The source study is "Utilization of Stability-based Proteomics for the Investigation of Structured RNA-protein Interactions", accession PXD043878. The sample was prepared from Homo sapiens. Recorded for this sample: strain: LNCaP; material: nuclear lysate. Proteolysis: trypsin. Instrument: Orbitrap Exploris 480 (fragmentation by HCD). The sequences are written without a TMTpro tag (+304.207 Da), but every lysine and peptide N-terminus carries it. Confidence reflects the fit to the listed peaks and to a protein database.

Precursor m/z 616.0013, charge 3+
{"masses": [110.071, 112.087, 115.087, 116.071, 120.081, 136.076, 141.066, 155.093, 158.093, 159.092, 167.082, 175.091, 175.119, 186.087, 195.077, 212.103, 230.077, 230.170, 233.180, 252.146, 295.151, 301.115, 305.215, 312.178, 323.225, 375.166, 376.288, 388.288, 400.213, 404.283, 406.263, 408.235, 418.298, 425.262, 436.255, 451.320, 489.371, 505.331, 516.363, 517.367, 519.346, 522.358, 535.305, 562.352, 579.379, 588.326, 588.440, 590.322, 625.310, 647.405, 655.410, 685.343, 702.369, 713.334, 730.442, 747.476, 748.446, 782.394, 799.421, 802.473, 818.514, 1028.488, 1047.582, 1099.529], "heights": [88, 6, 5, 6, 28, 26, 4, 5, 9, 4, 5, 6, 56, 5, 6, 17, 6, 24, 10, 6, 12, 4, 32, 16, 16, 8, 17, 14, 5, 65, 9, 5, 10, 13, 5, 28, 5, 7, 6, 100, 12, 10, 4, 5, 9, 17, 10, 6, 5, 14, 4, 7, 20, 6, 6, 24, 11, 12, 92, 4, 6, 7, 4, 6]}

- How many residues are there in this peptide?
  13 residues.

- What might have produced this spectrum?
  VLVMANDPNYLHR
Match confidence: almost certain, 99%

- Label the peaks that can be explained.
  175.119,y1 +R
312.178,y2 +H
425.262,y3 +L
588.326,y4 +Y
702.369,y5 +N
799.421,y6 +P
400.213,y6^2
1028.488,y8 +ND
1099.529,y9 +A
404.283,b1 +V
517.367,b2 +L
747.476,b4 +VM
818.514,b5 +A
1047.582,b7 +ND
158.093,y1-NH3
295.151,y2-NH3
408.235,y3-NH3
685.343,y5-NH3
782.394,y6-NH3
376.288,a1
489.371,a2
588.440,a3
186.087,internal AN
212.103,internal PN
230.077,internal ND
301.115,internal AND
375.166,internal PNY
625.310,internal PNYLH
110.071,imm H
112.087,imm R-NH3
136.076,imm Y
305.215,cleaved tag

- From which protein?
  Serine/threonine-protein phosphatase 2A 65 kDa regulatory subunit A beta isoform (PPP2R1B, P30154), residues 498 to 510.

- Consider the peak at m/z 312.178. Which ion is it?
  The identity of the m/z 312.178 peak is y2: the last 2 residues (HR), charge 1+.

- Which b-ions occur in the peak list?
  b1, b2, b4, b5 and b7.

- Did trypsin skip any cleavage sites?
  Missed sites: 0.